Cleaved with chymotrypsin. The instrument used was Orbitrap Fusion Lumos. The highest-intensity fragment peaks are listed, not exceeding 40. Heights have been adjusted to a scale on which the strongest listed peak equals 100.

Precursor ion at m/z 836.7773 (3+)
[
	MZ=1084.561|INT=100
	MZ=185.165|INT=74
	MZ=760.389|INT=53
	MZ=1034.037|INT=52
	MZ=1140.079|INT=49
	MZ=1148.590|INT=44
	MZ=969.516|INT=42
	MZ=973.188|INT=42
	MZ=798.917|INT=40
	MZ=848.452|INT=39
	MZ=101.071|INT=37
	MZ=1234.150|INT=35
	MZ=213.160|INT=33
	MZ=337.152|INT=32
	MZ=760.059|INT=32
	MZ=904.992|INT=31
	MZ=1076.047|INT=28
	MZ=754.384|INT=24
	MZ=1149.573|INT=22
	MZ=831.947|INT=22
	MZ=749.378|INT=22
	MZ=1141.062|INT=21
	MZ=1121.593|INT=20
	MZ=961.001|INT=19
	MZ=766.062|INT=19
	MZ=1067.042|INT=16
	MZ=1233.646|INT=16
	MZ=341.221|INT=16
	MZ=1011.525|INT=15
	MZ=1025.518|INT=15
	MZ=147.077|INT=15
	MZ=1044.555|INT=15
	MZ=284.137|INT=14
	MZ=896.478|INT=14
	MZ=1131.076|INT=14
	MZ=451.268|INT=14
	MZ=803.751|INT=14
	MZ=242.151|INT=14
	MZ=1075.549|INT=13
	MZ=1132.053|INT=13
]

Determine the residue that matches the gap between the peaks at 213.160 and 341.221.
The distance between the peaks is 128.061, which fits the residue mass of glutamine (Q), 128.059.

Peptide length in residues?
Length: 21 residues.

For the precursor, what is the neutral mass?
With 1.00728 as the proton mass, (m/z − 1.00728) × 3 = 2507.310 Da.

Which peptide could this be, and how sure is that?
VLQTEELVVNKQQRETKNSHQ (prob. 99%)

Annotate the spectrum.
101.071,imm(Q)
147.077,y1
185.165,a2
213.160,b2
242.151,int LQ
284.137,y2
341.221,b3
749.378,y12²⁺
766.062,y19³⁺
798.917,y13²⁺
848.452,y14²⁺
896.478,y15-NH3²⁺
904.992,y15²⁺
961.001,y16-NH3²⁺
969.516,y16²⁺
1025.518,y17-NH3²⁺
1034.037,y17²⁺
1075.549,y18-H2O²⁺
1076.047,y18-NH3²⁺
1084.561,y18²⁺
1140.079,y19-NH3²⁺
1148.590,y19²⁺